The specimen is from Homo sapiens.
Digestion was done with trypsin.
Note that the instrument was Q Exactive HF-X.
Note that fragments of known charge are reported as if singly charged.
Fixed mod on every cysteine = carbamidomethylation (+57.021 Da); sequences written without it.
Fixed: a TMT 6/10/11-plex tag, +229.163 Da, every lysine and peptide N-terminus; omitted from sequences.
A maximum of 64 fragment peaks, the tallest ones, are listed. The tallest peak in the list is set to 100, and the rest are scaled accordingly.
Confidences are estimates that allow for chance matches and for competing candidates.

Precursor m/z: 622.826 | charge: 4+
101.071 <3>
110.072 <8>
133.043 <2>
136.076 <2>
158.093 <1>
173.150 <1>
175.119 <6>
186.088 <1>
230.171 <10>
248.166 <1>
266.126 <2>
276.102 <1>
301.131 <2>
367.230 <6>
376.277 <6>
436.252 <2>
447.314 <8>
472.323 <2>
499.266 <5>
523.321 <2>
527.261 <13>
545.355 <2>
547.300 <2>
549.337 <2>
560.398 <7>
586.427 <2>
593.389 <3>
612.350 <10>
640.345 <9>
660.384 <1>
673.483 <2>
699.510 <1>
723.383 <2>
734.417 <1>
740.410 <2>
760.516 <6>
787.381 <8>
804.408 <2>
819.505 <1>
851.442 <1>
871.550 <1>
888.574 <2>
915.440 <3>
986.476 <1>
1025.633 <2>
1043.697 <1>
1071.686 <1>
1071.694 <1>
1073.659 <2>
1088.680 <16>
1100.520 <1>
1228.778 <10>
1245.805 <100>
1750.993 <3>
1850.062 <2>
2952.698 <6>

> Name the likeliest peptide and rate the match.
HCIM(ox)QANAEYHQSILAK (prob. 0.99)

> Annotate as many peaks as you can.
101.071	Imm-Q
110.072	Imm-H
133.043	Imm-C(cam)
136.076	Imm-Y
230.171	cleaved tag
367.230	b1
376.277	y1
447.314	y2
499.266	a2
527.261	b2
560.398	y3
612.350	a3
640.345	b3
673.483	y4
723.383	b4-64
760.516	y5
787.381	b4
851.442	b5-64
871.550	y6-17
888.574	y6
915.440	b5
986.476	b6
1025.633	y7
1100.520	b7